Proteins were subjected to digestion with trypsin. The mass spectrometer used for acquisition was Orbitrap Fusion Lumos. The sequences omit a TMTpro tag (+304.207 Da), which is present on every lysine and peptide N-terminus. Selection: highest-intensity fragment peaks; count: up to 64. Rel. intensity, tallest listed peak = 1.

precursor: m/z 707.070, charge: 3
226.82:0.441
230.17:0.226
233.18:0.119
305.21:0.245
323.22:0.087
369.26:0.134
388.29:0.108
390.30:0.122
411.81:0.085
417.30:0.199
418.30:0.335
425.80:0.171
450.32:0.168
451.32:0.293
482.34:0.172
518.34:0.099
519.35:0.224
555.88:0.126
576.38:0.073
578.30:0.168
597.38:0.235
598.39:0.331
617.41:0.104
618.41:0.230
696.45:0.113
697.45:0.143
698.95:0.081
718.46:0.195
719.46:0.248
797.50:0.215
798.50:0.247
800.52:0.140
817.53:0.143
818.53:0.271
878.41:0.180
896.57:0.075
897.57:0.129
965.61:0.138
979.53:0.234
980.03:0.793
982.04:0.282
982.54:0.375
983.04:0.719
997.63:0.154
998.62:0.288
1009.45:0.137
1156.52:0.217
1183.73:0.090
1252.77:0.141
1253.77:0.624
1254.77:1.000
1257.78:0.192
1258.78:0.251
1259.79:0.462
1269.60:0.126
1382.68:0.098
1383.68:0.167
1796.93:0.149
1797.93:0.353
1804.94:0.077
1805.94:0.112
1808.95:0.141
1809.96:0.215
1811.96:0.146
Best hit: KLLFMGNEFAQGR
Certainty: 0.90
Calculated monoisotopic mass: 2118.1905 Da
Precursor neutral mass: 2118.188 Da
Assignments:
tag ion: 305.21
b_1 2+: 369.26
b_2 2+: 425.80
b_3 2+: 482.34
b_4 2+: 555.88
y_5: 578.30
y_8: 878.41
y_9: 1009.45
y_10: 1156.52
y_11: 1269.60
y_12: 1382.68